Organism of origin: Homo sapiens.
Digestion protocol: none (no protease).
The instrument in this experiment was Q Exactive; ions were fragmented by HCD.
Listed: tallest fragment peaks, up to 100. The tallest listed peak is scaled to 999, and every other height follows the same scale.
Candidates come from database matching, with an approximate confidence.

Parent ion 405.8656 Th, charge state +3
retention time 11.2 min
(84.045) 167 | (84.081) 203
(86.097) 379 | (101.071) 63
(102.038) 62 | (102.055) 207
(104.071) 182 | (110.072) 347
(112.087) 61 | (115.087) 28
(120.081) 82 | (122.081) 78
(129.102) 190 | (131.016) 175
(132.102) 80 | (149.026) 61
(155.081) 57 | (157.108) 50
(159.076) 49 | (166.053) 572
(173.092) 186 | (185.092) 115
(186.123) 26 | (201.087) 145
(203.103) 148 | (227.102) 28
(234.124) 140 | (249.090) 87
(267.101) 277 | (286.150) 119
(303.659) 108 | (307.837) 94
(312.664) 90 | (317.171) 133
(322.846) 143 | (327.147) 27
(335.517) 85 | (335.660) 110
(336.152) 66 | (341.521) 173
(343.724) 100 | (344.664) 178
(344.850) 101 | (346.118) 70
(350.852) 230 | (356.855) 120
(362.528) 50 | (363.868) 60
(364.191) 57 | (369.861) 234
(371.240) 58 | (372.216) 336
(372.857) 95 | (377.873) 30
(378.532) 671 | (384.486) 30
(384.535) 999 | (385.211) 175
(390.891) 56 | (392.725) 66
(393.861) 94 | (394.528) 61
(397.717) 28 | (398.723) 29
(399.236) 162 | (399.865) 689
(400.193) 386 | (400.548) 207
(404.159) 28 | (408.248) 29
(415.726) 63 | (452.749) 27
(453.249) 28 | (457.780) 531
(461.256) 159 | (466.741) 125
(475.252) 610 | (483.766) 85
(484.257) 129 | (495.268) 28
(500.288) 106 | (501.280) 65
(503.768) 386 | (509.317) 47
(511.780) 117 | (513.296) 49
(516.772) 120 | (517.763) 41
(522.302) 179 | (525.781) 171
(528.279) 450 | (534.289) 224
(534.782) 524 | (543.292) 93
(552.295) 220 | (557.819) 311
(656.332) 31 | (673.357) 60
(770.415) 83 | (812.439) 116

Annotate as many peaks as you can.
imm(E-H2O) = 84.05 | imm(L/I) = 86.10 | imm(Q) = 101.07 | imm(E) = 102.06 | imm(H) = 110.07 | imm(R-NH3) = 112.09 | y1 = 166.05 | y2-CH4SO = 203.10 | y2-H2O = 249.09 | y2 = 267.10 | b2 = 286.15 | y5-CH4SO^2 = 312.66 | y5-H2O^2 = 335.66 | y5-NH3^2 = 336.15 | y5^2 = 344.66 | a3 = 371.24 | precursor-CH4SO^3 = 384.54 | b6-H2O^2 = 397.72 | b3 = 399.24 | precursor-H2O^3 = 399.87 | precursor-NH3^3 = 400.19 | y3 = 404.16 | b7-NH3^2 = 466.74 | b7^2 = 475.25 | b8-H2O^2 = 516.77 | b8^2 = 525.78 | b4 = 528.28 | b5 = 656.33 | b6 = 812.44

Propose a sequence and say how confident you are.
REIEQRHTM(+15.99) (prob. 90%)

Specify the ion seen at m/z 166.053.
The peak at m/z 166.053 is assigned to y1, which represents the last residue (M), charge 1+.

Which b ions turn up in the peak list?
b2, b3, b4, b5, b6, b7 and b8.

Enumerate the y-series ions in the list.
y1, y2, y3 and y5.

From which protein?
Heparan sulfate 2-O-sulfotransferase 1 (HS2ST1, Q7LGA3), residues 51 to 59.